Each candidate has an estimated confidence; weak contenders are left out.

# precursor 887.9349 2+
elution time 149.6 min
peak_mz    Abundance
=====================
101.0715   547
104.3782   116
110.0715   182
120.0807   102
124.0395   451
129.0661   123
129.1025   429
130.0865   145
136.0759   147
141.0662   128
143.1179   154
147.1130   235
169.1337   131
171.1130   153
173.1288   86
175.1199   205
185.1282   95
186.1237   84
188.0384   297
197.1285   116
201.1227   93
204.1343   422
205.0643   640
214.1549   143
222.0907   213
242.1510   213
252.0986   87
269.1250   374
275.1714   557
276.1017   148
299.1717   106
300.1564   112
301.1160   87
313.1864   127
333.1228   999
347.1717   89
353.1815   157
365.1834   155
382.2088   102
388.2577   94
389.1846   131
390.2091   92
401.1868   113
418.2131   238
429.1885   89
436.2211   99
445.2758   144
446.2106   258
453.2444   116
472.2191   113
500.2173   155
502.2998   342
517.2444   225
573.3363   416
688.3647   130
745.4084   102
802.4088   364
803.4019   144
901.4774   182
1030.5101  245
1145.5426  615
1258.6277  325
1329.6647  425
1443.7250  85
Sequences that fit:
1. GM[Oxidation]QLALDEVNDAGGIAGK (0.99)
Calculated monoisotopic mass: 1773.8567 Da
Bond coverage: 16 of 17
Protein's organism: Bordetella bronchiseptica
Precursor neutral mass: 1773.855 Da
Order taken from the database: G1-M2
Fragment annotation: 147.11: y1 | 204.13: y2 | 275.17: y3 | 388.26: y4 | 445.28: y5 | 502.30: y6 | 573.34: y7 | 688.36: y8 | 802.41: y9 | 901.48: y10 | 1030.51: y11 | 1145.54: y12 | 1258.63: y13 | 1329.66: y14 | 205.06: b2 | 333.12: b3 | 446.21: b4 | 517.24: b5 | 129.10: y1-H2O | 130.09: y1-NH3 | 186.12: y2-H2O | 141.07: b2-CH4SO | 269.13: b3-CH4SO | 382.21: b4-CH4SO | 453.24: b5-CH4SO | 500.22: b5-NH3 | 418.21: a4 | 129.07: int(AG) | 143.12: int(GI-CO) | 171.11: int(GI) | 185.13: int(LA) | 214.15: int(QL-CO) | 242.15: int(QL) | 276.10: int(M[Oxidation]Q) | 299.17: int(AGGI) | 300.16: int(ALD) | 301.12: int(NDA) | 313.19: int(QLA) | 389.18: int(M[Oxidation]QL) | 101.07: immonium Q

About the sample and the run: The biological source of the sample is Bordetella bronchiseptica. Sample details: material: cells; medium: Stainer-Scholte medium. Proteolysis: trypsin. The mass spectrometer used for acquisition was Q Exactive.